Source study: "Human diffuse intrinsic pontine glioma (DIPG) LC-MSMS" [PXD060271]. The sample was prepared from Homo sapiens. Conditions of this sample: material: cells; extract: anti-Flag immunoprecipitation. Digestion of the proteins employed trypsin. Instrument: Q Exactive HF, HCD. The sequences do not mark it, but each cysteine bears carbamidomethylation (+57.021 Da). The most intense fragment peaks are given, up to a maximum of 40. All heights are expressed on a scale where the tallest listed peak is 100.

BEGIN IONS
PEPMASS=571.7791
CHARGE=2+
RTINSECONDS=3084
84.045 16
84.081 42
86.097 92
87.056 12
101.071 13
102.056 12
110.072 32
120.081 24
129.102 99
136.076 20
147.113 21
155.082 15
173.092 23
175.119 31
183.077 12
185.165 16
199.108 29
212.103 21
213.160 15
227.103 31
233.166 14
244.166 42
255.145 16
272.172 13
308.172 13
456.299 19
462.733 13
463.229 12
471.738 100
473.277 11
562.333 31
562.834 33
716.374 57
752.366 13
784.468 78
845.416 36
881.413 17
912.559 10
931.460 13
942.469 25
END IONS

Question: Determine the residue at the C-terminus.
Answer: Lysine [K].

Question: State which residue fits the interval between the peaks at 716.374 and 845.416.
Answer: Between the peaks lies a gap of 129.042, matching glutamate (E), for which the residue mass is 129.043.

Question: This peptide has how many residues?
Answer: 10 residues in total.

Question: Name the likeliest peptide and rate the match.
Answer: EAPEGWQTPK
Probability correct: 0.99

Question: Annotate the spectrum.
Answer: {"84.045": "immonium E-H2O", "84.081": "immonium K-NH3", "101.071": "immonium Q", "102.056": "a1", "129.102": "y1-H2O", "147.113": "y1", "173.092": "a2", "183.077": "b2-H2O", "244.166": "y2", "462.733": "y8-H2O²⁺", "463.229": "y8-NH3²⁺", "471.738": "y8²⁺", "716.374": "y6", "845.416": "y7", "942.469": "y8"}

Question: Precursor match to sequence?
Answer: theoretical_mz=571.7775; error=+2.8 ppm.

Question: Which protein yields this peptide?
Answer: Small ribosomal subunit protein mS38 (AURKAIP1, Q9NWT8), residues 184 to 193.

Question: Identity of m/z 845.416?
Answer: It is y7 at m/z 845.416: the last 7 residues (EGWQTPK), charge 1+.